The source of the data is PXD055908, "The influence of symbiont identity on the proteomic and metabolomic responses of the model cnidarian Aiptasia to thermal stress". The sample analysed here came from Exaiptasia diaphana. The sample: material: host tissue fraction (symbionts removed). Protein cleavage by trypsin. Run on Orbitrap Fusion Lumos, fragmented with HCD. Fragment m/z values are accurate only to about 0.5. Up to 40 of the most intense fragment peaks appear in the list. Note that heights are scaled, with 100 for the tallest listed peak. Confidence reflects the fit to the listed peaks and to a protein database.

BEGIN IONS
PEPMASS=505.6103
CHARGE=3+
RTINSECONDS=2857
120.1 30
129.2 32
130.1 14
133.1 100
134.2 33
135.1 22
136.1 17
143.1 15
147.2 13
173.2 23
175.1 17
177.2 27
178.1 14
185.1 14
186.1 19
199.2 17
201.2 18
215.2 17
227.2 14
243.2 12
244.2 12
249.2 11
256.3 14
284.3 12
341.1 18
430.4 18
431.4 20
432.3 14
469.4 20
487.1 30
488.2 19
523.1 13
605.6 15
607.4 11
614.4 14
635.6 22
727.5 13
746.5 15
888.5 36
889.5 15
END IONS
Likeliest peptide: EDNLALLSDLKQR (confident, 99%)
Modifications: none; Formula: C64H111N19O23; Error: -0.6 ppm; Share of listed intensity explained: 16%; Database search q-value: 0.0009; Neutral mass: 1513.809 Da; Residues the ladder does not order: E1-A5, S8-L10, K11-Q12
Peak labels: 175.1 -> y1; 227.2 -> b2-H2O; 341.1 -> b3-H2O; 430.4 -> y7^2; 431.4 -> y3; 487.1 -> y8^2; 746.5 -> y6